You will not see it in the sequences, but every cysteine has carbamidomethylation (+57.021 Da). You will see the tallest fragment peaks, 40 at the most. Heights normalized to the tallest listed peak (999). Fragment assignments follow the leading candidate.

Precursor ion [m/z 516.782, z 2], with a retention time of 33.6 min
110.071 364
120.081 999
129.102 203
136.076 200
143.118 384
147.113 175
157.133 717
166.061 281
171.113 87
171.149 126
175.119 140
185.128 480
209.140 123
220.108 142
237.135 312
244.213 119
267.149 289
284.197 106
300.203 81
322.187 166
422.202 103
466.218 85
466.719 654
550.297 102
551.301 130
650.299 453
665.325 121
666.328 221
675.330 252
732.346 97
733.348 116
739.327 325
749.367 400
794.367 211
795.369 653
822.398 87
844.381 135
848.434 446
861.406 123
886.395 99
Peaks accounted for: a2 (157.133); b2 (185.128); y6 (650.299); y8 (848.434); y7 (749.367); y1-18 (129.102); y1 (147.113); b3 (284.197); y7-17 (732.346)
Candidate: AIVVSEDTAK [very likely, 90%]
PTMs: none | Monoisotopic mass: 1031.5499 Da | Matched intensity: 30% | Backbone bonds with an ion: 4 of 9 | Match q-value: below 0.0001

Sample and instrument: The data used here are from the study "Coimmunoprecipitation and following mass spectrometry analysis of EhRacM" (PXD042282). The sample comes from Entamoeba histolytica HM-1:IMSS. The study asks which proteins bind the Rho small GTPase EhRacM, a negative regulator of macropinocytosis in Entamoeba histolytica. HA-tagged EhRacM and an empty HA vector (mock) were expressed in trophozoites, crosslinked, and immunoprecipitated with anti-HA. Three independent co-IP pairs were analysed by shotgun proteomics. The sample: strain: HM-1:IMSS; material: trophozoites; genotype: HA-EhRacM overexpression; treatment: DSP crosslinking; medium: BIS medium; extract: anti-HA co-immunoprecipitation eluate. The peptides result from digestion with trypsin. MS/MS acquired on Orbitrap Fusion Lumos.